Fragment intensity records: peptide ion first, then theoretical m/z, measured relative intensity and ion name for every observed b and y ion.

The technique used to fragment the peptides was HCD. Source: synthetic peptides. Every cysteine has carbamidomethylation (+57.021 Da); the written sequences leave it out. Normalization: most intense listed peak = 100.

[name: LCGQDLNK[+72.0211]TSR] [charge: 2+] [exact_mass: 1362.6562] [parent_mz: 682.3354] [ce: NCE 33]
Peak m/z   intensity  Annotation
================================
1090.549   100        y9
905.469    41         y7
677.358    28         y5
790.442    26         y6
331.143    24         b3
363.199    16         y3
563.315    12         y4
1033.527   12         y8
175.119    8          y1
262.151    7          y2
551.763    1          b9++

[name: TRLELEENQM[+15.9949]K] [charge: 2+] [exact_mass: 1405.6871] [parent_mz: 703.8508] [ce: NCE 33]
Peak m/z   intensity  Annotation
================================
1113.553   100        b9
871.452    97         b7
985.495    93         b8
742.409    93         b6
500.283    49         b4
294.148    48         y2
613.367    41         b5
147.113    40         y1
557.280    23         b9++
493.251    20         b8++
258.156    15         b2
1260.589   13         b10
536.250    13         y4
665.292    10         y5
436.230    9          b7++
1149.546   9          y9
907.419    9          y7
794.335    8          y6
422.207    8          y3
371.240    7          b3
371.708    6          b6++
1036.462   5          y8
630.798    3          b10++

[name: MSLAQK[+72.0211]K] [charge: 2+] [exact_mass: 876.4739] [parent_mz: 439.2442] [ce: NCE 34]
Peak m/z   intensity  Annotation
================================
546.325    100        y4
347.229    91         y2
746.441    88         y6
659.409    48         y5
219.080    33         b2
147.113    27         y1
475.287    24         y3
330.208    5          y5++
332.164    5          b3
731.376    5          b6
366.191    4          b6++
403.201    3          b4

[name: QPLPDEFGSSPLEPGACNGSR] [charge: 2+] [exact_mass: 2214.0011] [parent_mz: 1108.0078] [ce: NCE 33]
Peak m/z   intensity  Annotation
================================
818.357    100        y8
1157.537   32         y11
339.203    22         b3
1388.622   16         y14
175.119    12         y1
1244.569   11         y12
947.400    11         y9
1331.601   8          y13
226.119    8          b2
1535.691   8          y15
593.246    6          y5
433.215    6          y4
1876.813   5          y18
721.305    5          y7
1060.484   4          y10
319.172    4          y3

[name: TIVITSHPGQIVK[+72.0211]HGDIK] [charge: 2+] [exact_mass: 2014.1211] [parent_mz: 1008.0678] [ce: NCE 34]
Peak m/z   intensity  Annotation
================================
1263.706   100        y11
215.139    82         b2
314.207    72         b3
569.304    30         y5
1246.715   20         b12
769.420    19         y6
260.197    19         y2
432.245    19         y4
878.473    18         b16++
1588.844   16         y14
752.430    13         b7
1166.653   12         y10
868.489    12         y7
1446.832   12         b13
427.292    12         b4
1400.765   12         y12
1487.797   11         y13
147.113    9          y1
901.002    9          y16++
851.468    8          y15++
1147.647   7          b11
1034.563   7          b10
528.339    6          b5
632.356    5          y11++
792.449    5          b14++
1701.928   5          y15
375.224    5          y3
794.926    5          y14++
981.573    5          y8
1583.890   4          b14

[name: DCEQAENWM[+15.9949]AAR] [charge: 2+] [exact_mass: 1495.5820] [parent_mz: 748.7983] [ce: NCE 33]
Peak m/z   intensity  Annotation
================================
175.119    100        y1
964.431    82         y8
893.393    75         y7
317.193    65         y3
764.351    47         y6
1092.489   41         y9
650.308    35         y5
464.229    34         y4
1221.532   32         y10
246.156    23         y2

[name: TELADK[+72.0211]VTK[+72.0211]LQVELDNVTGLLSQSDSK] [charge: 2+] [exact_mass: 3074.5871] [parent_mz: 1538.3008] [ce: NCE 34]
Peak m/z   intensity  Annotation
================================
651.294    100        y6
764.378    73         y7
934.484    66         y9
1035.532   63         y10
231.098    35         b2
829.430    34         b7
730.362    34         b6
234.145    32         y2
344.182    31         b3
436.204    30         y4
415.219    30         b4
1248.643   19         y12
530.246    15         b5
147.113    12         y1

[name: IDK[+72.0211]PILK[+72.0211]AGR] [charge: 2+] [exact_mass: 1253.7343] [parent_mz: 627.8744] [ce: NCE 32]
Peak m/z   intensity  Annotation
================================
826.515    100        y7
429.234    22         b3
413.761    17         y7++
616.378    16         y5
175.119    15         y1
513.819    14         y8++
229.118    12         b2
503.294    10         y4
729.462    9          y6
303.178    7          y3
1026.631   6          y8
1141.658   3          y9
232.140    3          y2
526.287    3          b4
571.332    2          y9++
752.455    1          b6
639.371    1          b5
365.235    1          y6++